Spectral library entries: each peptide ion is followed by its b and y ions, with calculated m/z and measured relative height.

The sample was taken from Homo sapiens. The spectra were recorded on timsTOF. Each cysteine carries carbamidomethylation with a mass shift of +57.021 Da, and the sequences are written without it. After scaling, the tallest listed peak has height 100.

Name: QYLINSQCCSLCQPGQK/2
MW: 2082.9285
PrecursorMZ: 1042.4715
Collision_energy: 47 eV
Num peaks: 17
275.171 53 y2
292.129 7 b2
332.193 33 y3
405.213 47 b3
429.246 100 y4
518.297 50 b4
557.304 59 y5
632.340 49 b5
717.335 45 y6
719.372 58 b6
830.419 64 y7
917.451 45 y8
1007.461 28 b8
1077.482 6 y9
1237.512 40 y10
1452.603 9 y12
1566.646 21 y13

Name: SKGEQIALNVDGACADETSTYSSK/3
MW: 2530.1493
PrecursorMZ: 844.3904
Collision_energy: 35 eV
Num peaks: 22
321.177 49 y3
402.198 58 b4
520.790 33 b10^2
585.288 48 y5
606.815 63 b12^2
642.333 100 b13^2
643.341 17 b6
660.275 69 y12^2
672.320 71 y6
688.785 89 y13^2
757.867 37 b15^2
773.368 40 y7
815.380 7 b16^2
827.462 52 b8
879.902 33 b17^2
902.410 79 y8
941.505 86 b9
1017.437 51 y9
1040.573 22 b10
1088.474 67 y10
1149.513 66 b22^2
1248.505 43 y11

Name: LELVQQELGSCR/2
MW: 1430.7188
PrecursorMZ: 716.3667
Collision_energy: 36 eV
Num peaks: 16
243.134 80 b2
335.150 50 y2
356.218 70 b3
422.182 53 y3
455.286 62 b4
479.203 100 y4
583.345 27 b5
592.287 91 y5
711.404 47 b6
721.330 59 y6
840.446 43 b7
849.388 42 y7
953.530 35 b8
977.447 55 y8
1076.515 71 y9
1189.599 32 y10

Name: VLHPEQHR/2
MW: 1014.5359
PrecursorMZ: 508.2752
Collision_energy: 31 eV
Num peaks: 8
350.219 10 b3
440.236 15 y3
569.279 8 y4
666.332 100 y5
704.373 5 b6
803.391 12 y6
841.432 4 b7
916.475 14 y7

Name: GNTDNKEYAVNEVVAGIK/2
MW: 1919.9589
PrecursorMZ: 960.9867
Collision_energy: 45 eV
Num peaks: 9
388.255 89 y4
487.324 100 y5
502.189 92 b5
759.327 62 b7
829.478 52 y8
922.390 24 b8
928.546 48 y9
999.583 65 y10
1162.647 43 y11

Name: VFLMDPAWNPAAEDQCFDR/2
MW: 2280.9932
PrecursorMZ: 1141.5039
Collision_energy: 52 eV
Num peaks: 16
247.144 57 b2
360.228 56 b3
491.269 20 b4
597.245 28 y4
606.296 33 b5
703.348 43 b6
774.385 55 b7
840.331 30 y6
960.465 20 b8
969.373 67 y7
1040.410 27 y8
1074.508 46 b9
1208.500 100 y10
1322.543 15 y11
1508.622 28 y12
1557.704 19 b14

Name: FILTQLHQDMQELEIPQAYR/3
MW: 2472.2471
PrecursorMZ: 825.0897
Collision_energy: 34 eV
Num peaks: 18
317.669 100 y5^2
374.211 42 y6^2
409.219 42 y3
475.292 24 b4
537.278 70 y4
603.350 38 b5
634.331 84 y5
678.342 48 b11^2
742.864 82 b12^2
747.415 68 y6
799.406 65 b13^2
853.493 36 b7
863.927 48 b14^2
876.457 47 y7
989.541 62 y8
1096.579 35 b9
1107.055 41 y18^2
1118.584 35 y9

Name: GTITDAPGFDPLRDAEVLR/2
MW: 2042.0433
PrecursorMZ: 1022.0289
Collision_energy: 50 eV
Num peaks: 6
373.208 84 b4
587.351 79 y5
702.378 100 y6
971.563 63 y8
975.442 74 b10
1068.616 96 y9

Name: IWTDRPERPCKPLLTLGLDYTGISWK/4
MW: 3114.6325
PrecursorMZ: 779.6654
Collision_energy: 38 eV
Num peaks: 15
385.203 94 b6^2
590.330 63 y5
672.346 82 b5
691.377 34 y6
720.364 90 b11^2
768.891 57 b12^2
825.433 67 b13^2
854.441 100 y7
881.975 63 b14^2
969.468 40 y8
989.041 62 b16^2
1017.551 63 b17^2
1131.607 83 b19^2
1139.573 68 y10
1252.657 30 y11